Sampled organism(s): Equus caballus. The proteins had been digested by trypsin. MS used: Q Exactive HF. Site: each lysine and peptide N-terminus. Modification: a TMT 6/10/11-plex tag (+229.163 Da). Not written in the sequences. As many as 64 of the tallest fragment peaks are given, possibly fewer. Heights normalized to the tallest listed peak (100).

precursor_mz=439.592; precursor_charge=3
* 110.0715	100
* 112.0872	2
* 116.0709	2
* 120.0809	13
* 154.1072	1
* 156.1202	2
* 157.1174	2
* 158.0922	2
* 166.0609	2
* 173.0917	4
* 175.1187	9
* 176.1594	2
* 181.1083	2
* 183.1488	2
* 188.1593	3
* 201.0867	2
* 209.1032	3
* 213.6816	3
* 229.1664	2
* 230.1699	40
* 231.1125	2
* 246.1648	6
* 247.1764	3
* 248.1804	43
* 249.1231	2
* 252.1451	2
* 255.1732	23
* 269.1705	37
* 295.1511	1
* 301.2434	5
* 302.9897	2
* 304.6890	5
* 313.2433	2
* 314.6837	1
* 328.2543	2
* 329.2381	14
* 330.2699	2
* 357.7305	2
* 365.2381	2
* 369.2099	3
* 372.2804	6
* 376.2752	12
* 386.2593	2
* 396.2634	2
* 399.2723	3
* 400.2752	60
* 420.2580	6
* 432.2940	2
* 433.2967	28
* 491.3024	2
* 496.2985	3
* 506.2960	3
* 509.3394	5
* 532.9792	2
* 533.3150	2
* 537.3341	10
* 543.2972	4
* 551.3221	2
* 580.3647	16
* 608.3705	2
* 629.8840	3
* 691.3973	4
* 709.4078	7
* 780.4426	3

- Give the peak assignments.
  110.0715 [imm(H)], 120.0809 [imm(F)], 173.0917 [int(AE-CO)], 181.1083 [int(AH-CO)], 201.0867 [int(AE)], 209.1032 [int(AH)], 230.1699 [cleaved tag], 269.1705 [b3(2+)], 301.2434 [a1], 304.6890 [b4(2+)], 329.2381 [b1], 369.2099 [b5(2+)], 372.2804 [a2], 376.2752 [y1], 400.2752 [b2], 433.2967 [y2], 509.3394 [a3], 537.3341 [b3], 580.3647 [y3], 608.3705 [b4], 691.3973 [y4-H2O], 709.4078 [y4], 780.4426 [y5]

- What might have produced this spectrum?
  VAHAEFGK
Conf.: 99%